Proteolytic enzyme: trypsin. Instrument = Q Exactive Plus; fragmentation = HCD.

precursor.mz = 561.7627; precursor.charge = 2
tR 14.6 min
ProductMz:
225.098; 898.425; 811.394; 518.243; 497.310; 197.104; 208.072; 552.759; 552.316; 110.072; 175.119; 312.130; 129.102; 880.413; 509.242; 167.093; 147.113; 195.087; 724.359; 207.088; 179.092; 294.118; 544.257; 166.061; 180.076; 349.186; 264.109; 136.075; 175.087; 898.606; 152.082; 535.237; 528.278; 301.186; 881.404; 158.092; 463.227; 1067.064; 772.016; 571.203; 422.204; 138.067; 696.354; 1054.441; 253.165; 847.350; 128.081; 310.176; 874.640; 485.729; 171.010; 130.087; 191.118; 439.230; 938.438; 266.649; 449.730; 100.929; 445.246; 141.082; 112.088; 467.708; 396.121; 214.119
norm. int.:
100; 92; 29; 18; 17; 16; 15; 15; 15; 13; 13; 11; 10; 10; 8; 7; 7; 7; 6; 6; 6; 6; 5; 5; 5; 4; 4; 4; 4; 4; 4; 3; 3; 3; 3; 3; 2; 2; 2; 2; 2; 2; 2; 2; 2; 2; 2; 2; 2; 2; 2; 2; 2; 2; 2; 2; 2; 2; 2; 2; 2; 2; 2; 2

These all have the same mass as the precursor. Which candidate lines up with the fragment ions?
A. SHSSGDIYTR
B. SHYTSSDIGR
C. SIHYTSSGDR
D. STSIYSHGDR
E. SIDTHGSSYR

A, sequence SHSSGDIYTR. The b and y ion matches total 11 for A, 4 for B, 2 for C, 2 for D and 2 for E.

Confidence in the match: very strong, 99%
Annotation: imm. H 110.072 | imm. R-NH3 112.088 | imm. Y 136.075 | y1-NH3 158.092 | y1 175.119 | a2 197.104 | b2-H2O 207.088 | b2 225.098 | b3-H2O 294.118 | b3 312.130 | y3-NH3 422.204 | y3 439.230 | y9-H2O++ 509.242 | y9++ 518.243 | y4 552.316 | precursor-H2O++ 552.759 | b6 571.203 | y6 724.359 | y7 811.394 | b8 847.350 | y8-H2O 880.413 | y8-NH3 881.404 | y8 898.425